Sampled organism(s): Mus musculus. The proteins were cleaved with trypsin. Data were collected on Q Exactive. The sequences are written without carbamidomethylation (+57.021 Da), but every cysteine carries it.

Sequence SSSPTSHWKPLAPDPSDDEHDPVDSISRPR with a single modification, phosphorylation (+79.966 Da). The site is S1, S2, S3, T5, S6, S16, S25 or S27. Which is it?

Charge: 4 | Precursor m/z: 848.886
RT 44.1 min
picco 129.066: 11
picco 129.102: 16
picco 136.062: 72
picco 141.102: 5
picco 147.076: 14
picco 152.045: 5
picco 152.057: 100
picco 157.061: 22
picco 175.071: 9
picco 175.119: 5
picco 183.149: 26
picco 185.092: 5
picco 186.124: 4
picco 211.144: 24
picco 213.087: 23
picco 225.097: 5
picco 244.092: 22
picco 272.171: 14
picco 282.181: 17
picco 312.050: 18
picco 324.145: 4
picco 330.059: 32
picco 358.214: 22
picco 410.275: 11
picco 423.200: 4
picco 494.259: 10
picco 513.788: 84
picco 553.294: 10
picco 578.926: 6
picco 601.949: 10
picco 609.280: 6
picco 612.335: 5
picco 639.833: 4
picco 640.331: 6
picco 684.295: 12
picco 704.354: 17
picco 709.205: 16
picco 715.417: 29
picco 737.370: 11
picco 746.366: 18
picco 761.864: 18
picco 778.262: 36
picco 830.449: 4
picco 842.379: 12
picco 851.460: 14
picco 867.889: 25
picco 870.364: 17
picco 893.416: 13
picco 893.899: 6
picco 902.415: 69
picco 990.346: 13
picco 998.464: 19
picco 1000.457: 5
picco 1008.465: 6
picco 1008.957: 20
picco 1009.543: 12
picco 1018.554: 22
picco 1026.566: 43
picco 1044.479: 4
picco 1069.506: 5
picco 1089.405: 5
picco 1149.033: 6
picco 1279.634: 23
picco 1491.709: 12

It sits on S16: SSSPTSHWKPLAPDPS(ph)DDEHDPVDSISRPR. The ion evidence from y9++ at 513.788, y6+ at 715.417 and y9+ at 1026.566 matches a modified S16 and not a modification on S25. S16, not S6, is consistent with b14++ at 746.366, b9+ at 998.464 and b12+ at 1279.634. Putting the modification on S16 matches b14++ at 746.366, b9+ at 998.464 and b12+ at 1279.634; putting it on T5 does not.

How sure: 99%
Peak labels: {"147.076": "a2+", "157.061": "b2-H2O+", "175.071": "b2+", "175.119": "y1+", "183.149": "internal-PL-CO", "185.092": "internal-SP", "211.144": "internal-PL", "213.087": "internal-PD", "225.097": "internal-SH", "244.092": "b3-H2O+", "272.171": "y2+", "282.181": "internal-PLA", "324.145": "internal-HW", "358.214": "y6++", "410.275": "internal-KPLA", "423.200": "internal-PTSH", "494.259": "internal-PLAPD", "513.788": "y9++", "609.280": "internal-PTSHW", "639.833": "y11++", "640.331": "b12++", "684.295": "b7+", "704.354": "y12++", "715.417": "y6+", "737.370": "b14-H2O++", "746.366": "b14++", "761.864": "y13++", "830.449": "y7+", "842.379": "a8+", "870.364": "b8+", "902.415": "y16-H3PO4++", "998.464": "b9+", "1008.465": "y18-H3PO4++", "1008.957": "b19-H3PO4++", "1009.543": "y9-NH3+", "1026.566": "y9+", "1044.479": "y27+++", "1149.033": "y21-H3PO4++", "1279.634": "b12+", "1491.709": "b14+"}